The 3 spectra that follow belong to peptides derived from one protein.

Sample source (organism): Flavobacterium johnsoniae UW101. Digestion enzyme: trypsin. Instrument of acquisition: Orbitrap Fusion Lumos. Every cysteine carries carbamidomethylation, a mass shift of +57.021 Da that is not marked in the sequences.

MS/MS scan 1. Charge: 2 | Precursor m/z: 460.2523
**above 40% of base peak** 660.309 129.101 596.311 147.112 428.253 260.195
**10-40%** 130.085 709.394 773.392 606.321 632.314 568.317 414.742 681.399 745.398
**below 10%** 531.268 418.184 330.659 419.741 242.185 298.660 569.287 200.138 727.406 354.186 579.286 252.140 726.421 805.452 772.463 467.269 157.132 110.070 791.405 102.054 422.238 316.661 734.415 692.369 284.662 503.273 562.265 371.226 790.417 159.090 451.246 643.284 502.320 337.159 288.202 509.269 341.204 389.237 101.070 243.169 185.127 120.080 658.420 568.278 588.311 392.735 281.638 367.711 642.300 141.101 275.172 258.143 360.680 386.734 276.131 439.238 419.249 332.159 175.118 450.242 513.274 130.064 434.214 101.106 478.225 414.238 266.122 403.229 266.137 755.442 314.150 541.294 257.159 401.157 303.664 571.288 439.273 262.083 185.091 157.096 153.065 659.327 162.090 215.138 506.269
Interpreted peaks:
b5 660.309
y1-H2O 129.101
b5-CH4SO 596.311
y1 147.112
precursor-CH4SO++ 428.253
y2 260.195
y1-NH3 130.085
b6-CH4SO 709.394
b6 773.392
a5 632.314
a6 745.398
b4 531.268
b3 418.184
b5++ 330.659
y2-H2O 242.185
b3-CH4SO 354.186
y6 772.463
b4-CH4SO 467.269
immonium E 102.054
a4 503.273
y3-H2O 371.226
precursor-H2O++ 451.246
b5-NH3 643.284
y4 502.320
y3 389.237
y2-NH3 243.169
y5 658.420
b5-H2O 642.300
y6++ 386.734
int. NRLE 513.274
immonium K 101.106
b4++ 266.137
y6-NH3 755.442
b3-NH3 401.157
b2 262.083
Proposed peptides:
1. M[Oxidation]NRLELK (confident, 99%)
Probably mixed in: IAKPSFQK/2 at m/z 459.77, with b2 185.127, y2 275.172, y3 422.238, y4 509.269, y5 606.321, y6 734.415, y7 805.452

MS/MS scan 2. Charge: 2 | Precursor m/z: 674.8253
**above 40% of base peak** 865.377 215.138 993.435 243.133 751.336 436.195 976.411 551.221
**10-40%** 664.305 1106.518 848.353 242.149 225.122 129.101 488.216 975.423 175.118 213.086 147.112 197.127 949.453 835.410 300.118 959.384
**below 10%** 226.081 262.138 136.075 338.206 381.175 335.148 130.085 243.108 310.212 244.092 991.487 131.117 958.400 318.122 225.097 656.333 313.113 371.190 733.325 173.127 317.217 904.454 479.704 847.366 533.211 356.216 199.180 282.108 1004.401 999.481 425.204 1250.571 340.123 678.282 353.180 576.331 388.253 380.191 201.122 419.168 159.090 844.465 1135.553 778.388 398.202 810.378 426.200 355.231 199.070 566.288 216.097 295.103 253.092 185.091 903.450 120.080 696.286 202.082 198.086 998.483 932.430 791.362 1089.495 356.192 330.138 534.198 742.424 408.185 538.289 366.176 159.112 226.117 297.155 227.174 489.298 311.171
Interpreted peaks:
y7 865.377
a2 215.138
y8 993.435
b2 243.133
y6 751.336
y3 436.195
y8-NH3 976.411
y4 551.221
y5 664.305
y9 1106.518
y7-NH3 848.353
int. IQ 242.149
b2-H2O 225.122
y8-H2O++ 488.216
y8-H2O 975.423
y1 175.118
b3-H2O 338.206
y2 335.148
int. QN 243.108
y2-NH3 318.122
y6-H2O 733.325
int. SI-CO 173.127
y7-H2O 847.366
y4-H2O 533.211
b3 356.216
int. LI-CO 199.180
int. SI 201.122
y3-NH3 419.168
int. LIQ 355.231
int. NS 202.082
y9-NH3 1089.495
int. IQN 356.192
int. QNS 330.138
y4-NH3 534.198
int. LI 227.174
Proposed peptides:
1. ELIQNSIDTCR (confident, 99%)

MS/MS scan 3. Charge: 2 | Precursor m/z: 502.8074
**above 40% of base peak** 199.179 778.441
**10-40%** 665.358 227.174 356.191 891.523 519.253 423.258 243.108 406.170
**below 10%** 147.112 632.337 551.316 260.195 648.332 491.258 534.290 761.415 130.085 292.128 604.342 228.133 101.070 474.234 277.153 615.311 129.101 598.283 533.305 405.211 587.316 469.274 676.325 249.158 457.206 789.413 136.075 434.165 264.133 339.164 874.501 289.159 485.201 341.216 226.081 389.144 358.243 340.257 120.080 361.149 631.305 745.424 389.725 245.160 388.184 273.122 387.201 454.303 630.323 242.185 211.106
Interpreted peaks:
a2 199.179
y6 778.441
y5 665.358
b2 227.174
int. LNQ 356.191
y7 891.523
int. LNQY 519.253
y3 423.258
int. NQ 243.108
int. NQY 406.170
y1 147.112
y4 551.316
y2 260.195
y5-NH3 648.332
y4-NH3 534.290
y6-NH3 761.415
y1-NH3 130.085
int. QY 292.128
int. LN 228.133
immonium Q 101.070
int. YI 277.153
y1-H2O 129.101
y4-H2O 533.305
int. QYI 405.211
int. LLNQ 469.274
int. YI-CO 249.158
immonium Y 136.075
int. QY-CO 264.133
y7-NH3 874.501
int. LLN 341.216
b3 340.257
b6 745.424
y6++ 389.725
b4 454.303
y2-H2O 242.185
Proposed peptides:
1. LLLNQYIK (confident, 99%)

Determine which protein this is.
Molecular chaperone HSP90 family-like protein (Fjoh_2572, A5FGS4).

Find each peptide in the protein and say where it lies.
MNRLELK (1-7), LLLNQYIK (28-35), ELIQNSIDTCR (329-339).

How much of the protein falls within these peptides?
Sequence coverage is 3% (26 of 881 residues).